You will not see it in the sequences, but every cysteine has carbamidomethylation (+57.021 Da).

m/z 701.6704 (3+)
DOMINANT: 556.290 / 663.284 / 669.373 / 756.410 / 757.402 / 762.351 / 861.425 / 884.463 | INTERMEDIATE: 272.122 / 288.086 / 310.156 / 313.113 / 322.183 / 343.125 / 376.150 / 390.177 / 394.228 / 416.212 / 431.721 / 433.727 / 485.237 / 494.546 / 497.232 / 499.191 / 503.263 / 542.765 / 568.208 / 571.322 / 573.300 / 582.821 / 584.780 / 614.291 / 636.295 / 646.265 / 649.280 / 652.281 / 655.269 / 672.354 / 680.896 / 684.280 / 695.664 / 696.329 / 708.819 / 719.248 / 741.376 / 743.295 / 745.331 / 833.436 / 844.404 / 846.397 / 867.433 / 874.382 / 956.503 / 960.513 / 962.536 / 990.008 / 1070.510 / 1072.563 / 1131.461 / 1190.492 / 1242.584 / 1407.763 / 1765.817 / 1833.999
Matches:
- FQNICVVGDDAQSIYAFR 0.99
Molecular formula: C93H139N25O29S
Mass error: +0.1 ppm
Intensity explained: 58%
Bonds covered: 11 of 17
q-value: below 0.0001
Measured neutral mass: 2101.989 Da
Order not shown by the fragments: F1-N3, G8-D9, D10-A11, Y15-A16, F17-R18
Labelled peaks: y2 (322.18), y4 (556.29), y5 (669.37), y6 (756.41), y7 (884.46), y9 (1070.51), y11 (1242.58), b3 (390.18), b4 (503.26), b5 (663.28), b6 (762.35), b7 (861.43), y7-NH3 (867.43), y7-H2O^2 (433.73), b5-NH3 (646.27), b6-NH3 (745.33), b7-NH3 (844.40), b10-NH3 (1131.46), a7 (833.44), precursor-H2O^3 (695.66), int VGD (272.12)

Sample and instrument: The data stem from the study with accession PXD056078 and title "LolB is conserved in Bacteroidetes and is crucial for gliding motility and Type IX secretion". Biological source: Flavobacterium johnsoniae. Protein digestion was performed with trypsin. Which instrument? timsTOF Pro.